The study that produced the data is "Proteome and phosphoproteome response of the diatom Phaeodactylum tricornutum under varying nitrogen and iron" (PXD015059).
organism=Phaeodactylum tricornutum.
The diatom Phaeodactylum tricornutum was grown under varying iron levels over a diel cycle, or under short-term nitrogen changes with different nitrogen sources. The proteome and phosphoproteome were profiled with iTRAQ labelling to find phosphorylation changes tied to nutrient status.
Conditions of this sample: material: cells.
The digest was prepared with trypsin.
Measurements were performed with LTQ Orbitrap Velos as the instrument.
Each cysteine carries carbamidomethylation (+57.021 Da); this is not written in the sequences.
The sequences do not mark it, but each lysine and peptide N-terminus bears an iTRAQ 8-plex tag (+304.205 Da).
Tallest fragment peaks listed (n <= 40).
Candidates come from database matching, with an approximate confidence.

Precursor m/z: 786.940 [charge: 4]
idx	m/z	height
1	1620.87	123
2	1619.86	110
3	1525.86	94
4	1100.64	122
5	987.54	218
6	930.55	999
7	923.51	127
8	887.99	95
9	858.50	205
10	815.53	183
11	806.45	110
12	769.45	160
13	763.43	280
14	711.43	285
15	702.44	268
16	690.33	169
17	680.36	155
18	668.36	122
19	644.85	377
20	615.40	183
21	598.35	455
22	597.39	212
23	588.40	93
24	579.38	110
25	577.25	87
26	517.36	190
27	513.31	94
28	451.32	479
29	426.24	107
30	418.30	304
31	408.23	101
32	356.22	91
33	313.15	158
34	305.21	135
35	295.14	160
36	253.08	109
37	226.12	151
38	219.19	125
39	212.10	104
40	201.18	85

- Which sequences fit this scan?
  IVANIDPNM[+15.9949]AFLPQSLLEFLM[+15.9949]K
Confidence: almost certain, 99%

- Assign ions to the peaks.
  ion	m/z
int. PN	212.10
int. PQ	226.12
int. PQS-H2O	295.14
tag ion	305.21
int. PQS	313.15
y3^2	356.22
b1	418.30
int. LPQS	426.24
y1	451.32
b2	517.36
b3	588.40
y2	598.35
int. PQSLLE	668.36
int. PNM[+15.9949]AFL	690.33
b4	702.44
y3	711.43
y10^2	763.43
b5	815.53
y4	858.50
b6	930.55
y5	987.54
y6	1100.64
y10	1525.86
b12	1619.86
b12+i	1620.87

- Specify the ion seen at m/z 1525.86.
  That peak, m/z 1525.86, is y10: the last 10 residues (PQSLLEFLMK), charge 1+.